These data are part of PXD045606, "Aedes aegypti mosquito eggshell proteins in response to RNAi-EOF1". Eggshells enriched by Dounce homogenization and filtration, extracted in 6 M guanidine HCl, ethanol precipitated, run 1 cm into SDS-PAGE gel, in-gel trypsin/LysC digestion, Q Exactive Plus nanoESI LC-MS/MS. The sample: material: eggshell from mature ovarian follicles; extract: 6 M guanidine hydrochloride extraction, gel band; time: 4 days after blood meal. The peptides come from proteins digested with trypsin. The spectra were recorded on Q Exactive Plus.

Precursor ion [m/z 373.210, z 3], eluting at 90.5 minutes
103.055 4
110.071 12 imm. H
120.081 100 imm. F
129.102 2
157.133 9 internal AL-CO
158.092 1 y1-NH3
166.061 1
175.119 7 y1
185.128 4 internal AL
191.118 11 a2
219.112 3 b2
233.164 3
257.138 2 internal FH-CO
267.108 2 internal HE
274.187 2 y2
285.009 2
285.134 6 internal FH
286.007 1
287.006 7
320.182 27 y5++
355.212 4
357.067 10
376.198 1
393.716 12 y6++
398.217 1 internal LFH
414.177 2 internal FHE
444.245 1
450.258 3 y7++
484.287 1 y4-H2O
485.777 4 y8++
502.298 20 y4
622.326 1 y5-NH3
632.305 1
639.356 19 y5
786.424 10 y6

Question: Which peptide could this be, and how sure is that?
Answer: FALFHEVVR, near certain

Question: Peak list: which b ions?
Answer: b2.